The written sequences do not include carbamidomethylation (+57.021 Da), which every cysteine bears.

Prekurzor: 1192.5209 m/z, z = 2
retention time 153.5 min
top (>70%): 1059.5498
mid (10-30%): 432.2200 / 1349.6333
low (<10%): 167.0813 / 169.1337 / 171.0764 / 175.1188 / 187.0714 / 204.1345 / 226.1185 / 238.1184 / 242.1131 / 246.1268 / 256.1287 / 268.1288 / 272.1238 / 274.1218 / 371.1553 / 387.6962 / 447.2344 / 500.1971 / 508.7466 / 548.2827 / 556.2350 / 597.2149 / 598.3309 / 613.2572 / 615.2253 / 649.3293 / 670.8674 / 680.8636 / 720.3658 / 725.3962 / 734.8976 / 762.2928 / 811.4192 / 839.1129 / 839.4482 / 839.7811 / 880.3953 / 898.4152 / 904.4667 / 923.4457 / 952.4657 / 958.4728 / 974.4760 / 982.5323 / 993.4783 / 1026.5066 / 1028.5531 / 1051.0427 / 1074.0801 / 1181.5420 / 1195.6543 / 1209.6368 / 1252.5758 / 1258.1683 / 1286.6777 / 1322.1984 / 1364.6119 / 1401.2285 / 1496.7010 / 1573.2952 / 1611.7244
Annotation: y(2) (204.1345), a(2) (246.1268), b(2) (274.1218), y(4) (447.2344), y(5) (548.2827), y(6) (649.3293), y(7) (720.3658), y(8) (880.3953), y(9) (993.4783), y(11) (1181.5420), y(12) (1252.5758), y(13) (1349.6333), y(14) (1496.7010), y(15) (1611.7244)
Ranking:
1. CLPSADEDFPAGMLCATTGWGK (prob. 0.99)
Mods: only the fixed ones; Formula: C102H154N26O34S3; Mass error: -0.4 ppm; Explained intensity: 18%; Cleavages seen: 13 of 21

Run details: Origin (species): Homo sapiens. Recorded for this sample: material: normal distant gastric mucosa ECM (decellularized); clinical group: gastric adenocarcinoma patient. Proteins were proteolysed with trypsin. Instrument = Q Exactive; fragmentation = HCD.